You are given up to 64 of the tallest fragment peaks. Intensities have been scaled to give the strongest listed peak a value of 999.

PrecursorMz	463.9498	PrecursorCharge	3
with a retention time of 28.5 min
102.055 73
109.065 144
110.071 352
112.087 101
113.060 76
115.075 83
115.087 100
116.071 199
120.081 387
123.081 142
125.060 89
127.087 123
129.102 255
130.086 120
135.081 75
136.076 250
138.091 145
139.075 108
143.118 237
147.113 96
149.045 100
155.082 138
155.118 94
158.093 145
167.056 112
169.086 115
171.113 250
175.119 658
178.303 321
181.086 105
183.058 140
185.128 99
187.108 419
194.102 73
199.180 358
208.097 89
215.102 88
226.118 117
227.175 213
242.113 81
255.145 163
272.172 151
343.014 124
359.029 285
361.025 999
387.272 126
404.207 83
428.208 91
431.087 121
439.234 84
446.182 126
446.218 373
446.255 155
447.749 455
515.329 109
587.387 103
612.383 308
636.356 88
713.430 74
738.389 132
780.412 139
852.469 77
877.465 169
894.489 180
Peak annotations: 175.12: y1, 272.17: y2, 894.49: y8, 447.75: y8++, 227.18: b2, 158.09: y1-NH3, 255.15: y2-NH3, 636.36: y5-NH3, 780.41: y7-NH3, 877.47: y8-NH3, 439.23: y8-NH3++, 199.18: a2, 242.11: internal-PGS, 112.09: immonium R-NH3
Putative peptide: LLAVVPGSPQRPR (0.90)
Chemical formula: C62H108N20O16 | Calculated monoisotopic mass: 1388.8252 Da | Precursor error: +1.7 ppm | Intensity explained: 26% | Backbone bonds with an ion: 4 of 12 | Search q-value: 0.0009 | Species: Scylla paramamosain

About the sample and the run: This one is from Scylla paramamosain. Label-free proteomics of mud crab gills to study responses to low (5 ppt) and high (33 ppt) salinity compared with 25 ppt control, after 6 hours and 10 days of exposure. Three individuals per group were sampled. Enzyme: trypsin. Instrument = Orbitrap Fusion Lumos; fragmentation = HCD.